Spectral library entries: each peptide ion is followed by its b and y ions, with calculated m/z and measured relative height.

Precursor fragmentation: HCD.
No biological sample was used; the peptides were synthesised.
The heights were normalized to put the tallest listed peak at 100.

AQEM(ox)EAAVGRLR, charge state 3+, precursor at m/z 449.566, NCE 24
<peaks>
moz: 175.119 | int: 1 | id: y1+
moz: 200.103 | int: 20 | id: b2+
moz: 251.166 | int: 1 | id: y4++
moz: 288.203 | int: 1 | id: y2+
moz: 300.701 | int: 1 | id: y5++
moz: 329.146 | int: 2 | id: b3+
moz: 336.219 | int: 2 | id: y6++
moz: 371.738 | int: 5 | id: y7++
moz: 436.259 | int: 8 | id: y8++
moz: 476.181 | int: 1 | id: b4+
moz: 501.326 | int: 1 | id: y4+
moz: 509.777 | int: 16 | id: y9++
moz: 574.298 | int: 100 | id: y10++
moz: 600.394 | int: 1 | id: y5+
moz: 605.224 | int: 1 | id: b5+
moz: 638.327 | int: 4 | id: y11++
moz: 671.431 | int: 1 | id: y6+
moz: 676.261 | int: 1 | id: b6+
moz: 742.468 | int: 1 | id: y7+
moz: 747.298 | int: 1 | id: b7+
moz: 871.511 | int: 1 | id: y8+
</peaks>

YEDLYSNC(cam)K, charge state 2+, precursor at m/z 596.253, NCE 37
<peaks>
moz: 147.113 | int: 8 | id: y1+
moz: 293.113 | int: 60 | id: b2+
moz: 307.143 | int: 100 | id: y2+
moz: 408.140 | int: 78 | id: b3+
moz: 421.186 | int: 48 | id: y3+
moz: 508.218 | int: 96 | id: y4+
moz: 521.224 | int: 3 | id: b4+
moz: 671.282 | int: 61 | id: y5+
moz: 784.366 | int: 21 | id: y6+
moz: 899.393 | int: 37 | id: y7+
moz: 1028.435 | int: 12 | id: y8+
</peaks>

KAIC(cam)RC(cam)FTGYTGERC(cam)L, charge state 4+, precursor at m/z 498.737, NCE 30
<peaks>
moz: 132.102 | int: 29 | id: y1+
moz: 200.139 | int: 3 | id: b2+
moz: 292.133 | int: 2 | id: y2+
moz: 317.652 | int: 7 | id: y5++
moz: 368.176 | int: 25 | id: y6++
moz: 448.234 | int: 19 | id: y3+
moz: 453.550 | int: 5 | id: b11+++
moz: 468.731 | int: 4 | id: b7++
moz: 519.255 | int: 11 | id: b8++
moz: 547.765 | int: 79 | id: b9++
moz: 577.276 | int: 24 | id: y4+
moz: 620.948 | int: 10 | id: b15+++
moz: 629.297 | int: 67 | id: b10++
moz: 634.298 | int: 100 | id: y5+
moz: 679.821 | int: 3 | id: b11++
moz: 735.345 | int: 23 | id: y6+
moz: 1094.523 | int: 3 | id: b9+
</peaks>

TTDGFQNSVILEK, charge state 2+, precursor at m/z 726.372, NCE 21
<peaks>
moz: 147.113 | int: 37 | id: y1+
moz: 203.103 | int: 73 | id: b2+
moz: 276.155 | int: 53 | id: y2+
moz: 318.130 | int: 31 | id: b3+
moz: 375.151 | int: 22 | id: b4+
moz: 389.239 | int: 100 | id: y3+
moz: 465.766 | int: 3 | id: y8++
moz: 502.324 | int: 55 | id: y4+
moz: 522.219 | int: 37 | id: b5+
moz: 567.811 | int: 3 | id: y10++
moz: 601.392 | int: 14 | id: y5+
moz: 625.325 | int: 92 | id: y11++
moz: 650.278 | int: 19 | id: b6+
moz: 675.849 | int: 31 | id: y12++
moz: 688.424 | int: 32 | id: y6+
moz: 764.321 | int: 10 | id: b7+
moz: 802.467 | int: 74 | id: y7+
moz: 851.353 | int: 5 | id: b8+
moz: 930.525 | int: 95 | id: y8+
moz: 950.421 | int: 12 | id: b9+
moz: 1063.505 | int: 21 | id: b10+
moz: 1077.594 | int: 24 | id: y9+
moz: 1134.615 | int: 42 | id: y10+
moz: 1176.589 | int: 10 | id: b11+
moz: 1249.642 | int: 71 | id: y11+
moz: 1305.632 | int: 11 | id: b12+
moz: 1350.690 | int: 1 | id: y12+
</peaks>

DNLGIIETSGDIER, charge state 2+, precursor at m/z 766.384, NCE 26
<peaks>
moz: 175.119 | int: 2 | id: y1+
moz: 230.077 | int: 31 | id: b2+
moz: 304.162 | int: 3 | id: y2+
moz: 343.161 | int: 12 | id: b3+
moz: 400.183 | int: 44 | id: b4+
moz: 417.246 | int: 4 | id: y3+
moz: 510.254 | int: 1 | id: y9++
moz: 513.267 | int: 27 | id: b5+
moz: 532.273 | int: 2 | id: y4+
moz: 566.796 | int: 1 | id: y10++
moz: 589.294 | int: 10 | id: y5+
moz: 595.307 | int: 1 | id: y11++
moz: 626.351 | int: 6 | id: b6+
moz: 651.849 | int: 5 | id: y12++
moz: 676.326 | int: 13 | id: y6+
moz: 708.870 | int: 1 | id: y13++
moz: 755.393 | int: 3 | id: b7+
moz: 777.374 | int: 28 | id: y7+
moz: 856.441 | int: 2 | id: b8+
moz: 906.416 | int: 55 | id: y8+
moz: 943.473 | int: 1 | id: b9+
moz: 1019.500 | int: 100 | id: y9+
moz: 1115.521 | int: 1 | id: b11+
moz: 1132.584 | int: 12 | id: y10+
moz: 1189.606 | int: 34 | id: y11+
moz: 1228.606 | int: 1 | id: b12+
moz: 1302.690 | int: 3 | id: y12+
moz: 1357.648 | int: 1 | id: b13+
</peaks>

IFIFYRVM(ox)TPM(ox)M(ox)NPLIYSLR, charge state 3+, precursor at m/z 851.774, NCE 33
<peaks>
moz: 175.119 | int: 23 | id: y1+
moz: 261.160 | int: 100 | id: b2+
moz: 374.244 | int: 13 | id: b3+
moz: 375.235 | int: 10 | id: y3+
moz: 431.263 | int: 7 | id: y7++
moz: 538.298 | int: 31 | id: y4+
moz: 651.382 | int: 29 | id: y5+
moz: 683.846 | int: 17 | id: y11++
moz: 764.466 | int: 7 | id: y6+
moz: 840.477 | int: 8 | id: b6+
moz: 861.519 | int: 79 | id: y7+
moz: 975.562 | int: 16 | id: y8+
moz: 1017.004 | int: 7 | id: y16++
moz: 1086.580 | int: 10 | id: b8+
moz: 1090.539 | int: 15 | id: y17++
moz: 1147.081 | int: 10 | id: y18++
moz: 1187.628 | int: 16 | id: b9+
</peaks>

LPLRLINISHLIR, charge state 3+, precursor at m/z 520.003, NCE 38
<peaks>
moz: 175.119 | int: 25 | id: y1+
moz: 211.144 | int: 6 | id: b2+
moz: 240.668 | int: 3 | id: b4++
moz: 269.677 | int: 18 | id: y4++
moz: 288.203 | int: 10 | id: y2+
moz: 297.210 | int: 5 | id: b5++
moz: 313.193 | int: 10 | id: y5++
moz: 324.228 | int: 1 | id: b3+
moz: 353.752 | int: 1 | id: b6++
moz: 369.735 | int: 2 | id: y6++
moz: 401.287 | int: 30 | id: y3+
moz: 410.774 | int: 7 | id: b7++
moz: 426.756 | int: 1 | id: y7++
moz: 480.329 | int: 10 | id: b4+
moz: 483.298 | int: 1 | id: y8++
moz: 538.346 | int: 42 | id: y4+
moz: 539.840 | int: 1 | id: y9++
moz: 579.361 | int: 4 | id: b10++
moz: 593.413 | int: 12 | id: b5+
moz: 617.891 | int: 4 | id: y10++
moz: 625.378 | int: 52 | id: y5+
moz: 635.903 | int: 2 | id: b11++
moz: 674.433 | int: 23 | id: y11++
moz: 692.445 | int: 1 | id: b12++
moz: 706.497 | int: 7 | id: b6+
moz: 722.959 | int: 100 | id: y12++
moz: 738.462 | int: 9 | id: y6+
moz: 820.540 | int: 36 | id: b7+
moz: 852.505 | int: 11 | id: y7+
moz: 933.624 | int: 3 | id: b8+
moz: 965.589 | int: 3 | id: y8+
moz: 1020.656 | int: 4 | id: b9+
moz: 1078.673 | int: 4 | id: y9+
moz: 1157.715 | int: 1 | id: b10+
moz: 1270.799 | int: 1 | id: b11+
</peaks>

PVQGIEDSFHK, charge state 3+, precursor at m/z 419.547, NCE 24
<peaks>
moz: 147.113 | int: 17 | id: y1+
moz: 197.128 | int: 39 | id: b2+
moz: 216.124 | int: 2 | id: y3++
moz: 259.640 | int: 44 | id: y4++
moz: 284.172 | int: 18 | id: y2+
moz: 317.153 | int: 38 | id: y5++
moz: 325.187 | int: 31 | id: b3+
moz: 381.674 | int: 37 | id: y6++
moz: 382.208 | int: 100 | id: b4+
moz: 431.240 | int: 21 | id: y3+
moz: 438.217 | int: 6 | id: y7++
moz: 466.727 | int: 33 | id: y8++
moz: 495.293 | int: 66 | id: b5+
moz: 518.272 | int: 43 | id: y4+
moz: 530.757 | int: 84 | id: y9++
moz: 555.764 | int: 9 | id: b10++
moz: 580.291 | int: 63 | id: y10++
moz: 624.335 | int: 14 | id: b6+
moz: 633.299 | int: 98 | id: y5+
moz: 739.362 | int: 14 | id: b7+
moz: 762.342 | int: 68 | id: y6+
moz: 875.426 | int: 3 | id: y7+
moz: 932.447 | int: 13 | id: y8+
</peaks>